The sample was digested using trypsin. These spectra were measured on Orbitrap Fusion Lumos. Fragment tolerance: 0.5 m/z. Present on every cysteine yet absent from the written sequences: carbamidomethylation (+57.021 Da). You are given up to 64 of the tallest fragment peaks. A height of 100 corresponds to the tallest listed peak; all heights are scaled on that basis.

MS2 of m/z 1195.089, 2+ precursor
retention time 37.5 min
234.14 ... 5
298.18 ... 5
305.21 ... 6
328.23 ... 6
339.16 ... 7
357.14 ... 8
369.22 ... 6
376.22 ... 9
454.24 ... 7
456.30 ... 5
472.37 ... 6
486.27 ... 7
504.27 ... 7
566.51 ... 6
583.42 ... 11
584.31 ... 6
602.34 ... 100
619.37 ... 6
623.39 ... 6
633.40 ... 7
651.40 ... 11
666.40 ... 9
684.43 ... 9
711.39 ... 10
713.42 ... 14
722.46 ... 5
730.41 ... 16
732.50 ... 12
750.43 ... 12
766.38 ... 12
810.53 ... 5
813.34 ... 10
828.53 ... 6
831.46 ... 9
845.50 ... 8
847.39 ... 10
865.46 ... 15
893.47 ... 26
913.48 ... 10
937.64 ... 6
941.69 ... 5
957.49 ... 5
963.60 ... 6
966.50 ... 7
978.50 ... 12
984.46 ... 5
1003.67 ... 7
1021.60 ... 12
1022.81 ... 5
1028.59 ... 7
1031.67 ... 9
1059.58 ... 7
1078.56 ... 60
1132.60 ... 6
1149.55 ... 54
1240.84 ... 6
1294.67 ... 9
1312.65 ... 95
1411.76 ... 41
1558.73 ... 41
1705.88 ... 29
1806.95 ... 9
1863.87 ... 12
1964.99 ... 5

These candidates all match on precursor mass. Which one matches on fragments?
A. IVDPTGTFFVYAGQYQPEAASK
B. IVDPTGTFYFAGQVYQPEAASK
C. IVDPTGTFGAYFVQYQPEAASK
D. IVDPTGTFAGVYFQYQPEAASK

The answer is IVDPTGTFFVYAGQYQPEAASK, option A. In terms of matched b and y ions, the counts are 23 for A, 16 for B, 17 for C and 18 for D.

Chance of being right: 99%
Peak identities:
- 234.14: y_2
- 305.21: y_3
- 328.23: b_3
- 376.22: y_4
- 583.42: b_6
- 602.34: y_6
- 666.40: b_7-H2O
- 684.43: b_7
- 713.42: y_7-NH3
- 730.41: y_7
- 813.34: b_8-H2O
- 831.46: b_8
- 893.47: y_8
- 978.50: b_9
- 1021.60: y_9
- 1031.67: y_19^2+
- 1059.58: b_10-H2O
- 1078.56: y_10
- 1132.60: y_11-NH3
- 1149.55: y_11
- 1240.84: b_11
- 1294.67: y_12-H2O
- 1312.65: y_12
- 1411.76: y_13
- 1558.73: y_14
- 1705.88: y_15
- 1806.95: y_16
- 1863.87: y_17
- 1964.99: y_18